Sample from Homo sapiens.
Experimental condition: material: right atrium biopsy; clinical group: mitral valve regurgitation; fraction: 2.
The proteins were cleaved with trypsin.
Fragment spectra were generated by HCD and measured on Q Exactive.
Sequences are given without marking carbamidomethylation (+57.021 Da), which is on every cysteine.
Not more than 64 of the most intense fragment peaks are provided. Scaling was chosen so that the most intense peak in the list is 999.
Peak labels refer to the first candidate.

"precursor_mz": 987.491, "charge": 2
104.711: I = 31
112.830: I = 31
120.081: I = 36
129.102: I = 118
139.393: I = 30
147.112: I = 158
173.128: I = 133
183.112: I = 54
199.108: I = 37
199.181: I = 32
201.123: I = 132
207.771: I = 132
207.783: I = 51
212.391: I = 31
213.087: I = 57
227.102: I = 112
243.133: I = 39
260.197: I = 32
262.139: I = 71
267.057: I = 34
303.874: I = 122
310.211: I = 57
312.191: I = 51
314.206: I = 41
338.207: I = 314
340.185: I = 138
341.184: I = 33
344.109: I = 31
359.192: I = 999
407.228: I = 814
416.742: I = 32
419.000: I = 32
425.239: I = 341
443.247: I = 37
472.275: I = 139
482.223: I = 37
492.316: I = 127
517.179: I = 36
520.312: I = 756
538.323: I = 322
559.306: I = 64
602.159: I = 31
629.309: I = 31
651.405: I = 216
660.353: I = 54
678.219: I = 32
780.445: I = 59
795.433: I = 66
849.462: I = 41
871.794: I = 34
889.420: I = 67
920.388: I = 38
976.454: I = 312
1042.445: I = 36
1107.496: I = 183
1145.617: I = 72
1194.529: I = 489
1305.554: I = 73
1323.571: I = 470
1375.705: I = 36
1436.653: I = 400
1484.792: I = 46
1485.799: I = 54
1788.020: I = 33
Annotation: 147.112 is y1; 262.139 is y2; 359.192 is y3; 472.275 is y4; 559.306 is y5; 660.353 is y6; 889.420 is y8; 976.454 is y9; 1107.496 is y10; 1194.529 is y11; 1323.571 is y12; 1436.653 is y13; 338.207 is b3; 425.239 is b4; 538.323 is b5; 651.405 is b6; 780.445 is b7; 129.102 is y1-18; 341.184 is y3-18; 1305.554 is y12-18; 407.228 is b4-18; 520.312 is b5-18; 849.462 is b8-18; 310.211 is a3; 173.128 is internal-IS-28; 183.112 is internal-IS-18; 201.123 is internal-IS; 213.087 is internal-PD; 243.133 is internal-LE; 314.206 is internal-IIS; 443.247 is internal-SILE
Best hit: [Gln->pyro-Glu]-QIISILESMSNDTSLPDK
Confidence: high
PTMs: cyclisation to pyroglutamate on the N-terminus; Explained intensity: 81%; From protein: Mitogen-activated protein kinase kinase kinase 20 (MAP3K20, Q9NYL2); Protein positions: 255-272; Species: Homo sapiens